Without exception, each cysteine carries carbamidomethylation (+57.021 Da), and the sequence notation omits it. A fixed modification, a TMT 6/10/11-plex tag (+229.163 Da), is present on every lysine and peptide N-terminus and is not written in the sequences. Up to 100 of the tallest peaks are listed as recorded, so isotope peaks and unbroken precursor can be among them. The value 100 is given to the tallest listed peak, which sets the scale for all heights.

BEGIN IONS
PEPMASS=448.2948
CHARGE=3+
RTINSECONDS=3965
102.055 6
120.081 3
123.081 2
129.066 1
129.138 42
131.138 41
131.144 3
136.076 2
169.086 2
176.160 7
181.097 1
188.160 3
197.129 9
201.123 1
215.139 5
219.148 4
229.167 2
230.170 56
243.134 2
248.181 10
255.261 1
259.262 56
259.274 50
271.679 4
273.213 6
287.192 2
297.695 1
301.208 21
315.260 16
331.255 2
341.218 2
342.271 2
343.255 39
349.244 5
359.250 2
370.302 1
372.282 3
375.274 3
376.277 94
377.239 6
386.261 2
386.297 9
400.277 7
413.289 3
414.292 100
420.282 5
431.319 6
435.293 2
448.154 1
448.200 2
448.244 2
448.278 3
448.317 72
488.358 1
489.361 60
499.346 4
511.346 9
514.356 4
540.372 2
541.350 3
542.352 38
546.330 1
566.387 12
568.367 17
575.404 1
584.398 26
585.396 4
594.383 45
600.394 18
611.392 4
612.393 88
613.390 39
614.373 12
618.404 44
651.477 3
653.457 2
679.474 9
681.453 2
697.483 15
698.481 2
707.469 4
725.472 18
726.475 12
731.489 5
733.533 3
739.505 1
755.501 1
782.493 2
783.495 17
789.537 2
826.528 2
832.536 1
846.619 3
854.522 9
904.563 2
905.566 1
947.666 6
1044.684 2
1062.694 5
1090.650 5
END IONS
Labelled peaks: 376.277 is y_1+; 489.361 is y_2+; 618.404 is y_3+; 731.489 is y_4+; 832.536 is y_5+; 343.255 is b_1+; 414.292 is b_2+; 511.346 is b_3+; 612.393 is b_4+; 725.472 is b_5+; 854.522 is b_6+; 359.250 is y_1-NH3+; 600.394 is y_3-H2O+; 594.383 is b_4-H2O+; 707.469 is b_5-H2O+; 315.260 is a_1+; 386.297 is a_2+; 584.398 is a_4+; 697.483 is a_5+; 826.528 is a_6+; 197.129 is internal TI-H2O; 215.139 is internal TI; 243.134 is internal IE; 102.055 is E immonium; 230.170 is cleaved tag; 129.138 is tag reporter; 131.138 is tag reporter; 131.144 is tag reporter; 585.396 is a_4+ M+1; 698.481 is a_5+ M+1; 726.475 is b_5+ M+1
Proposed peptides:
1. IAPTIELK - almost certain
Chemical formula: C57[13C]8H113N11[15N]2O16
Calculated monoisotopic mass: 1341.8637 Da
Mass error: -0.9 ppm
Intensity explained: 60%
Bond coverage: 7 of 7
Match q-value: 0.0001
Taxon: Bacillus subtilis
Precursor neutral mass: 1341.863 Da
Order taken from the database: none

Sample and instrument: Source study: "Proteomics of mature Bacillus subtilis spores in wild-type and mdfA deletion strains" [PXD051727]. Sampled organism(s): Bacillus subtilis PY79. Recorded for this sample: strain: PY79; material: mature spores; extract: high pH reversed-phase peptide fraction; fraction: 6. Digestion enzyme: trypsin. The data come from Orbitrap Fusion.